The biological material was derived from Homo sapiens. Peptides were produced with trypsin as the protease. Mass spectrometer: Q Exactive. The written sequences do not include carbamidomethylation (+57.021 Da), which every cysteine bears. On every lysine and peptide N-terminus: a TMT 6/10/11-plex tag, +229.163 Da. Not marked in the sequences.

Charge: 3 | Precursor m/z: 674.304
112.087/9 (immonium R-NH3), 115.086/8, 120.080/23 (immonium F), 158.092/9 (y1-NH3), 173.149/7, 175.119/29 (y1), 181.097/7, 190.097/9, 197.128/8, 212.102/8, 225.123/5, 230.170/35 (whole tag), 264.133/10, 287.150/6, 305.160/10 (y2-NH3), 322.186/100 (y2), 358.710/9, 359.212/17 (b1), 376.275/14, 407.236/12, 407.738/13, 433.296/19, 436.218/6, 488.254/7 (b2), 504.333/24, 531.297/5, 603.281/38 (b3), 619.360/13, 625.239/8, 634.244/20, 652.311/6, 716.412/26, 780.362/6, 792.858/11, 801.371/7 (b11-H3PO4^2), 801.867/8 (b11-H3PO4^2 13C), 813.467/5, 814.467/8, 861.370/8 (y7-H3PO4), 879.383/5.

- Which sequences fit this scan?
  EEDFRRPS[Phospho]EEDFR
How sure: high

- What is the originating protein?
  RNA-binding protein 12B (RBM12B, Q8IXT5), residues 584 to 596.

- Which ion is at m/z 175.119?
  Peak at m/z 175.119, assigned y1: the last residue (R), charge 1+.

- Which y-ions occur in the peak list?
  y1 and y2.

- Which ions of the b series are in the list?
  b1, b2 and b3.